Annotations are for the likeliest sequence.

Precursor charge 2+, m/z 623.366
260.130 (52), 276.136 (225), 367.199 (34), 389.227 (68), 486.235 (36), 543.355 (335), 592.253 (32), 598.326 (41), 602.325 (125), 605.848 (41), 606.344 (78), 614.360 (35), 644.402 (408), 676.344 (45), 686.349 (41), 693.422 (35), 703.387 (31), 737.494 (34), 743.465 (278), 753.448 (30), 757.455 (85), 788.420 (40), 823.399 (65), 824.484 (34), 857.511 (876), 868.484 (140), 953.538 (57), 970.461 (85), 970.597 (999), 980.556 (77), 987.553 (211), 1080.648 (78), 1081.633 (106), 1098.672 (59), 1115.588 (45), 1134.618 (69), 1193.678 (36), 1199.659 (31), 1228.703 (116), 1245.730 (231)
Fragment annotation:
276.136	b2
389.227	b3
486.235	b4-NH3
543.355	y5
602.325	b5
614.360	p-H2O(2+)
644.402	y6
686.349	b6-NH3
703.387	b6
743.465	y7
857.511	y8
970.597	y9
1080.648	y10-H2O
1081.633	y10-NH3
1098.672	y10
1245.730	p
Possible sequences:
- FQINVTPSVLK (0.99)
Modifications: none | Chemical formula: C58H96N14O16 | Theoretical neutral mass: 1244.7129 Da | Matched intensity: 72% | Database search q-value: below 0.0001 | Order taken from the database: P7-K11

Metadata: The sample was taken from Phytophthora nicotianae. The protease used was trypsin. Source instrument: timsTOF Pro.